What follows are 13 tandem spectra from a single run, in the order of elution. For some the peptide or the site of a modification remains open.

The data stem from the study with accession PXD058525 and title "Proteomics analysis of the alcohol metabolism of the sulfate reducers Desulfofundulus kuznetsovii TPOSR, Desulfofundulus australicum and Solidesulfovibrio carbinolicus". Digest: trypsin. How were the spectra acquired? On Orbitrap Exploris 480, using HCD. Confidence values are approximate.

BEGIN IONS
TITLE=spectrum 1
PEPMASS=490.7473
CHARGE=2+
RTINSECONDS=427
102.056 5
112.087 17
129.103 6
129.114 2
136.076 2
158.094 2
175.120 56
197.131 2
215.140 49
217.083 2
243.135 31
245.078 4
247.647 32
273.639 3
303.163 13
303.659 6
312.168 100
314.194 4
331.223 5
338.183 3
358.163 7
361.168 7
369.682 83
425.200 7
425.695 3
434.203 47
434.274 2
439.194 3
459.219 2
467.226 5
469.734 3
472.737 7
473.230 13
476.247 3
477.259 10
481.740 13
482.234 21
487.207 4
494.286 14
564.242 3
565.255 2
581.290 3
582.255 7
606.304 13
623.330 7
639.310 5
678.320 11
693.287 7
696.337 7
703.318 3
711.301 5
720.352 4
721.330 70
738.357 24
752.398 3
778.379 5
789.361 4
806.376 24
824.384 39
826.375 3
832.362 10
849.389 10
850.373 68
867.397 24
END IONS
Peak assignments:
312.168  y(4)²⁺
369.682  y(5)²⁺
721.330  y(5)-NH3
850.373  y(6)-NH3
175.120  y(1)
215.140  a(2)
434.203  y(6)²⁺
243.135  b(2)
738.357  y(5)
867.397  y(6)
806.376  b(6)
482.234  prec-NH3²⁺
112.087  immonium R-NH3
494.286  y(3)
606.304  y(4)-NH3
303.163  y(4)-H2O²⁺
481.740  prec-H2O²⁺
849.389  y(6)-H2O
477.259  y(3)-NH3
623.330  y(4)
361.168  y(5)-NH3²⁺
425.200  y(6)-H2O²⁺
358.163  b(3)
303.659  y(4)-NH3²⁺
778.379  a(6)
331.223  y(2)
102.056  immonium E
487.207  b(4)
245.078  internal ED
720.352  y(5)-H2O
314.194  y(2)-NH3
425.695  y(6)-NH3²⁺
564.242  internal DEYR
217.083  internal ED-CO
158.094  y(1)-NH3
129.114  immonium R
136.076  immonium Y
Possible peptides:
1) IEDEYRR, 95%
Precursor mass error: +7.9 ppm | Matched intensity: 80% | Measured neutral mass: 979.480 Da

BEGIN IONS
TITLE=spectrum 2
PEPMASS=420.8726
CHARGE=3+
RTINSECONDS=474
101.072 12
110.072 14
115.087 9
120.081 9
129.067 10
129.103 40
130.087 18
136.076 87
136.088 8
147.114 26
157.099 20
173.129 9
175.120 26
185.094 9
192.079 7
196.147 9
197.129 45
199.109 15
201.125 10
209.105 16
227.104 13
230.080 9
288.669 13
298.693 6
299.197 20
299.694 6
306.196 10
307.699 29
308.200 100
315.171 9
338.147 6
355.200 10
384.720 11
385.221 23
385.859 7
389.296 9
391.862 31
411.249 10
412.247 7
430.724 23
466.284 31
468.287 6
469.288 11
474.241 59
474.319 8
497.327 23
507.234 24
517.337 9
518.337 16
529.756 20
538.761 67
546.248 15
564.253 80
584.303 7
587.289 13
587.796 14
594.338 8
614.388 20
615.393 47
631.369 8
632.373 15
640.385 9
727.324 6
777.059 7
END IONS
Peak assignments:
136.076  immonium Y
538.761  y(9)²⁺
474.241  y(8)²⁺
391.862  y(10)³⁺
175.120  y(1)
430.724  y(7)²⁺
529.756  y(9)-H2O²⁺
157.099  a(2)
587.796  y(10)²⁺ isotope
587.289  y(10)²⁺
185.094  b(2)
Possible peptides:
1) SPESPYPRGDR, 85%
2) something else, 15%
Precursor mass error: +5.2 ppm | Matched intensity: 29% | Measured neutral mass: 1259.596 Da

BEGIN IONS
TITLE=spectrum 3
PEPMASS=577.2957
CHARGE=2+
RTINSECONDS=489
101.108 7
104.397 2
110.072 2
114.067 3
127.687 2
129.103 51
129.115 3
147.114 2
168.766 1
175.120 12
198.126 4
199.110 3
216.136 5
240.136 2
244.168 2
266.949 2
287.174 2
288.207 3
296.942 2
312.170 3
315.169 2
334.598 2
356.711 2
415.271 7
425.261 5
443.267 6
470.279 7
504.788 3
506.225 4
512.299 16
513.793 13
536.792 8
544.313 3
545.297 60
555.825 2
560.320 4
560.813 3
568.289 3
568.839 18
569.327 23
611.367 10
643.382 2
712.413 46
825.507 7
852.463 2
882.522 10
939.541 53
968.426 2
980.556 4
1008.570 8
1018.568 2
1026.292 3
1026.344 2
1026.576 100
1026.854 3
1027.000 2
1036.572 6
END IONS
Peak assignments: nothing assigned
Possible peptides: no confident match
Measured neutral mass: 1152.577 Da
Part of the spectrum fits: KSGGITVSHLR, 2+, precursor 577.84. Ions: y(1) 175.120, b(2) 216.136, y(3) 425.261, y(5) 611.367, b(7) 643.382, y(6) 712.413, y(9) 939.541, b(10) 980.556, y(10) 1026.576

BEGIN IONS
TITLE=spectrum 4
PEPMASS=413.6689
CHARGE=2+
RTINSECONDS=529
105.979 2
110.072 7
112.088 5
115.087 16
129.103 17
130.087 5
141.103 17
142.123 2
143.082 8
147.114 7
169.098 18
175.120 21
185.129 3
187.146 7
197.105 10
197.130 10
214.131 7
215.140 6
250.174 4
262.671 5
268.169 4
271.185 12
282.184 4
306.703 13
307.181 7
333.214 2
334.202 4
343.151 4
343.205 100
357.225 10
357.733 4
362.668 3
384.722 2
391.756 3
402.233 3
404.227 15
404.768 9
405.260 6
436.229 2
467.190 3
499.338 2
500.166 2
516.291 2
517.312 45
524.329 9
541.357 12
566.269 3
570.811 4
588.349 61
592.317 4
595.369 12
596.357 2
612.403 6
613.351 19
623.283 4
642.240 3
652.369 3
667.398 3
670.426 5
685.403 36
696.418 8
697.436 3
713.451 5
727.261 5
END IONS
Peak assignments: nothing assigned
Possible peptides: unidentified
Measured neutral mass: 825.323 Da

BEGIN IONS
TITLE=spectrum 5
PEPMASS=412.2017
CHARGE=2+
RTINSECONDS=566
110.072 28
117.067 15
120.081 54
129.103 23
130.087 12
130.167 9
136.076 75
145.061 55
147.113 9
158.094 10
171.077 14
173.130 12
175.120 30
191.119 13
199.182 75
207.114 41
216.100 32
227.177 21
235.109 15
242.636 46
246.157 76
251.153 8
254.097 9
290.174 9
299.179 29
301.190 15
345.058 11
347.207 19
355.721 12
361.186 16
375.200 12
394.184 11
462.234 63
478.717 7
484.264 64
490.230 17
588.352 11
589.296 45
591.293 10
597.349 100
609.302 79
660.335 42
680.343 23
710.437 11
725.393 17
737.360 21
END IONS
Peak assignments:
246.157  y(2)
136.076  immonium Y
589.296  y(5)
660.335  y(6)
207.114  a(2)
175.120  y(1)
490.230  y(4)
235.109  b(2)
375.200  y(3)
158.094  y(1)-NH3
Possible peptides:
1) YAVDEAR, 98%
Precursor mass error: +2.0 ppm | Matched intensity: 27% | Measured neutral mass: 822.389 Da

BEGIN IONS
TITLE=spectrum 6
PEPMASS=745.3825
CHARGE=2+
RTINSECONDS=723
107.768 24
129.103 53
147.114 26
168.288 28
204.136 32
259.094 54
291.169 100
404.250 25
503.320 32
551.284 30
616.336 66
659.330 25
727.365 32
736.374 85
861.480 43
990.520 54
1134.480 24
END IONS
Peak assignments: nothing assigned
Possible peptides: unassigned
Measured neutral mass: 1488.750 Da

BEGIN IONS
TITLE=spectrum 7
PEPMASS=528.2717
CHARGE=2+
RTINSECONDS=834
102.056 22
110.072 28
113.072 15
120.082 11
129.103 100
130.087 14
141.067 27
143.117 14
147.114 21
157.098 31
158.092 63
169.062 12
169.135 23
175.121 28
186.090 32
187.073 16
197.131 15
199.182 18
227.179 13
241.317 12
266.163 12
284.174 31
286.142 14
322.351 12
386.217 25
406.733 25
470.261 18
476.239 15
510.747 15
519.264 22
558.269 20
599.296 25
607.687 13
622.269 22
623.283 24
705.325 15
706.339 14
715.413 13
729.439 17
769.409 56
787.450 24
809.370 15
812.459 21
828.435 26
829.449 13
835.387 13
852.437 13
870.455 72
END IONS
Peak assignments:
129.103  y(1)-H2O
870.455  y(7)
158.092  a(2)
769.409  y(6)
186.090  b(2)
284.174  y(2)
110.072  immonium H
599.296  y(4)
519.264  prec-H2O²⁺
102.056  immonium E
147.114  y(1)
470.261  y(3)
130.087  y(1)-NH3
852.437  y(7)-H2O
266.163  y(2)-H2O
169.062  b(2)-NH3
Possible peptides:
1) NATGLEWHK, 90%
Precursor mass error: +8.8 ppm | Matched intensity: 48% | Measured neutral mass: 1054.529 Da

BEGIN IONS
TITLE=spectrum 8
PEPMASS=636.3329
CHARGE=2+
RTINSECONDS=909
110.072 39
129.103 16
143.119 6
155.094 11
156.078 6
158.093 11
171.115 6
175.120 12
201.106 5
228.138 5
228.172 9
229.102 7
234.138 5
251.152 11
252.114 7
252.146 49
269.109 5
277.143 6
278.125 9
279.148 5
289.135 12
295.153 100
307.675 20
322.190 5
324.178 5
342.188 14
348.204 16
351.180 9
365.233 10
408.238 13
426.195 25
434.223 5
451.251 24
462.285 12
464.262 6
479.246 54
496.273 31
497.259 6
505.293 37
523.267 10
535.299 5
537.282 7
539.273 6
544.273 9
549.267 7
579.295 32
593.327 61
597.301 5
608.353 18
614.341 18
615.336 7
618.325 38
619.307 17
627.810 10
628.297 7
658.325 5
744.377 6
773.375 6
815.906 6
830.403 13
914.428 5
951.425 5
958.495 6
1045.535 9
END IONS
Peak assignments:
614.341  y(5)
175.120  y(1)
158.093  y(1)-NH3
627.810  prec-NH3²⁺
549.267  b(11)²⁺
143.119  a(2)
171.115  b(2)
597.301  y(5)-NH3
658.325  b(7)
914.428  y(8)-NH3
228.138  b(3)
Possible peptides:
1) VAGLAMDPERGR, 45%
2) something else, 55%
Measured neutral mass: 1270.651 Da

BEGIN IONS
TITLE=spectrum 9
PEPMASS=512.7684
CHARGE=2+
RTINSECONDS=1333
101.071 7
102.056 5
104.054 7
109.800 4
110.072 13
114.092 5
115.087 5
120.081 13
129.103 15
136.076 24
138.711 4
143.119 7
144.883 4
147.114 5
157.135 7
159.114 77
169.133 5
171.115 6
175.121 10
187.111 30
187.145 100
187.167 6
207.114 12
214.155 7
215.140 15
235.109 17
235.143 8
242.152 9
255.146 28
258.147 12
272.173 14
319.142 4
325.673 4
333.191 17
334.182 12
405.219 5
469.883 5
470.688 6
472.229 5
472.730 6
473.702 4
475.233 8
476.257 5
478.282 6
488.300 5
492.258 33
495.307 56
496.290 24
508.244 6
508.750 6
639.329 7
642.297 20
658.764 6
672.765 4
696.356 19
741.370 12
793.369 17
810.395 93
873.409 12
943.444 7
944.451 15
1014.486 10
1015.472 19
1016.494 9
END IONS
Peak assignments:
187.145  a(2)
810.395  y(7)
492.258  y(4)
136.076  immonium Y
696.356  y(6)
793.369  y(7)-NH3
215.140  b(2)
120.081  immonium F
175.121  y(1)
475.233  y(4)-NH3
639.329  y(5)
319.142  internal NGF
Possible peptides:
1) TINGFPYGR, 90%
Precursor mass error: +8.3 ppm | Matched intensity: 36% | Measured neutral mass: 1023.522 Da
Probably mixed in: SVAYVAAMVGHDGTR, 3+, precursor 511.92. Ions: b(2) 187.111, b(3) 258.147, y(3) 333.191, y(6) 642.297, y(7) 741.370, y(9) 943.444, y(10) 1014.486

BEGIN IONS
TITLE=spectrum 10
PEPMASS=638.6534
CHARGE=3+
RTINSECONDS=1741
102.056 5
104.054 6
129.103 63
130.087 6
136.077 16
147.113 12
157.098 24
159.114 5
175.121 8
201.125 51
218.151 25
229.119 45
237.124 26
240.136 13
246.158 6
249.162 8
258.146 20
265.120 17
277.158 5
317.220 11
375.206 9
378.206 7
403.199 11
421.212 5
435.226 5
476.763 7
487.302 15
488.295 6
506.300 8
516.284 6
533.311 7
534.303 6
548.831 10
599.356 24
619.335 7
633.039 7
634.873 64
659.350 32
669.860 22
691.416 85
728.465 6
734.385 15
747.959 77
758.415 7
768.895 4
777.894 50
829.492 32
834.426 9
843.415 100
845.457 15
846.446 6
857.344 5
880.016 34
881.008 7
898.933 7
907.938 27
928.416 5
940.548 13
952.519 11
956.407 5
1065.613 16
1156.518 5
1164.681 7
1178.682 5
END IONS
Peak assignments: nothing assigned
Possible peptides: no reliable match
Measured neutral mass: 1912.938 Da

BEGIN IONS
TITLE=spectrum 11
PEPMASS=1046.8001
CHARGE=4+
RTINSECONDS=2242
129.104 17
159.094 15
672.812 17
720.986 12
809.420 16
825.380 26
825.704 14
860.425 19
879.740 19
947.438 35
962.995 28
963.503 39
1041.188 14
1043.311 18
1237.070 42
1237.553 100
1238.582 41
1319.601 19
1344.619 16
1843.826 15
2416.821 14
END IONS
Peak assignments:
1237.070  y(22)²⁺
947.438  y(9)
672.812  y(12)²⁺
1344.619  y(12)
Possible peptides:
1) LMGVLRPLKLVITNYPEGQVEDINFPYHPEDTAMGAR, 60%
2) something else, 40%
Measured neutral mass: 4183.171 Da

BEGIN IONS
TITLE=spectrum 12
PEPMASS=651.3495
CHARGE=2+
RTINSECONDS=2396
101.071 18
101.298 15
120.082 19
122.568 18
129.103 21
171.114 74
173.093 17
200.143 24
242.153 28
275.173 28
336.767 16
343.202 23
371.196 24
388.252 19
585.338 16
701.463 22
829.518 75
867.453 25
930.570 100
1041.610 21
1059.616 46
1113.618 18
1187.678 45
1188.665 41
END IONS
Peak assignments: nothing assigned
Possible peptides: unknown
Measured neutral mass: 1300.684 Da

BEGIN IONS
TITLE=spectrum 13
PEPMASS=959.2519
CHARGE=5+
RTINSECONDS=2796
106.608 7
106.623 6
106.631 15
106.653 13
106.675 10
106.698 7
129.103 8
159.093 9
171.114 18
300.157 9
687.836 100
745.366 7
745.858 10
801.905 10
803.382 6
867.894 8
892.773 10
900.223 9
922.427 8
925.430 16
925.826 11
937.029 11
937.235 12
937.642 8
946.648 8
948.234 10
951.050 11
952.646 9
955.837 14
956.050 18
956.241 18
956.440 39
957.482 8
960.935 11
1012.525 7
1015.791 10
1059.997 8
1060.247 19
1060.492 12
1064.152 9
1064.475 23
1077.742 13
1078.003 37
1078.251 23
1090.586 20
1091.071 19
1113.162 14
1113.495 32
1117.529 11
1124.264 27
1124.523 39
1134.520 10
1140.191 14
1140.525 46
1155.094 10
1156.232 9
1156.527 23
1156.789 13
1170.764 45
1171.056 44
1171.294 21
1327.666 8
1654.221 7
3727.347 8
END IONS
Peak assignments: nothing assigned
Possible peptides: not identified
Measured neutral mass: 4791.223 Da